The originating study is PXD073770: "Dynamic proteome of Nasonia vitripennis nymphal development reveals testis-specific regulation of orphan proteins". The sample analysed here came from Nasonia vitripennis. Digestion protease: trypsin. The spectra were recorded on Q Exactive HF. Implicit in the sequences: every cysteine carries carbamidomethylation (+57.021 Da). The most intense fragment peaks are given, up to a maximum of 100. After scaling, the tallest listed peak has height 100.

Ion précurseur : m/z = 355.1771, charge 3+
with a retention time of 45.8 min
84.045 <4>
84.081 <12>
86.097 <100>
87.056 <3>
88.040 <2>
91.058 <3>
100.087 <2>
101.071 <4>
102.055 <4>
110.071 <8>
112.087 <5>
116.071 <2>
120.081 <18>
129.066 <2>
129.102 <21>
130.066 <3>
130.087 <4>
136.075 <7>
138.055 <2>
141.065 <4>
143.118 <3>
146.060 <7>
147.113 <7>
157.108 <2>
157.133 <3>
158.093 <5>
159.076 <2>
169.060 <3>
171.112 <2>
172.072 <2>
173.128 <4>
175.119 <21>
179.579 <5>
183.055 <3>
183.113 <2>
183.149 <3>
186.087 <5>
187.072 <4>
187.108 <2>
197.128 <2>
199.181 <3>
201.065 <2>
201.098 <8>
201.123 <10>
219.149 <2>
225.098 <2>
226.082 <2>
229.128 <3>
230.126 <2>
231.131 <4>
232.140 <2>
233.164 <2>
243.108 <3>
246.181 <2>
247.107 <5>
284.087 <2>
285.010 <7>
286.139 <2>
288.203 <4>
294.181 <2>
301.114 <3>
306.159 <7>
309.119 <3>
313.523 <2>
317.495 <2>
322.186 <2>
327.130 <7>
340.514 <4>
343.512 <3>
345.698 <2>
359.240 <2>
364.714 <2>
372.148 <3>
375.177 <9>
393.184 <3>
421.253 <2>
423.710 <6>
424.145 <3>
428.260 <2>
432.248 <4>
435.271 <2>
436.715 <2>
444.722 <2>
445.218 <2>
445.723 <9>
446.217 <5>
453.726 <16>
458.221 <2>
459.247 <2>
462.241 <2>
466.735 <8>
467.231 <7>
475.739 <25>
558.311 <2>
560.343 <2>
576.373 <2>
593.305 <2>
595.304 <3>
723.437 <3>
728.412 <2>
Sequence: ANGEVSIW[+31.9898]R - fair, 75%
Measured neutral mass: 1062.509 Da
Assigned peaks:
ion	m/z
imm. E-H2O	84.05
imm. L/I	86.10
imm. N	87.06
imm. E	102.06
imm. R-NH3	112.09
y1-H2O	157.11
a2	158.09
b2-NH3	169.06
y1	175.12
b2	186.09
b3-H2O	225.10
b3-NH3	226.08
b3	243.11
int(GEV)	286.14
int(NGE)	301.11
b4	372.15
y2-H2O	375.18
y2	393.18
y4	593.31